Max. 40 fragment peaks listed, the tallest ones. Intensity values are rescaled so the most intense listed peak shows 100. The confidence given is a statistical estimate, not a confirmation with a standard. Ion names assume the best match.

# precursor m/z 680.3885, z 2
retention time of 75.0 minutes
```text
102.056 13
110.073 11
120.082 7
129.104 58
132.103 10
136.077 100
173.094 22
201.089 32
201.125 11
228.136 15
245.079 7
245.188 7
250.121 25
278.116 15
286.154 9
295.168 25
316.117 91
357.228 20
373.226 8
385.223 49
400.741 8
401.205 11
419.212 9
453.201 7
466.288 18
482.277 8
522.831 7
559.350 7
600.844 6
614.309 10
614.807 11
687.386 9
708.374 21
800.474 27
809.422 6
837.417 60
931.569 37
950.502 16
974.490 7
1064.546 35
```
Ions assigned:
132.10 → y1 +L
245.19 → y2 +I
559.35 → y5 +KGE
931.57 → y8 +PFK
466.29 → y8++
522.83 → y9++ +L
201.09 → b2 +AE
316.12 → b3 +D
173.09 → a2
373.23 → int. PFK
687.39 → int. PFKKGE
102.06 → Imm-E
120.08 → Imm-F
Peptide call: AEDLPFKKGEIL
Estimated probability: 99%
Modifications: none | Molecular formula: C63H102N14O19 | Calculated mass: 1358.7446 Da | Precursor error: +13.1 ppm | Share of listed intensity explained: 31% | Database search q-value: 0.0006 | Observed mass: 1358.762 Da

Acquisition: The sample comes from Homo sapiens. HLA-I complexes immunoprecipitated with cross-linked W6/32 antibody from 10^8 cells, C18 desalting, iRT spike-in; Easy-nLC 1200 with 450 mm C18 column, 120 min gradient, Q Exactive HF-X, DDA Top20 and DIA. Recorded for this sample: strain: HAP1; material: cultured cells; extract: HLA class I immunopeptides (W6/32 immunoprecipitation). Digestion enzyme: none used. Fragmentation mode: HCD.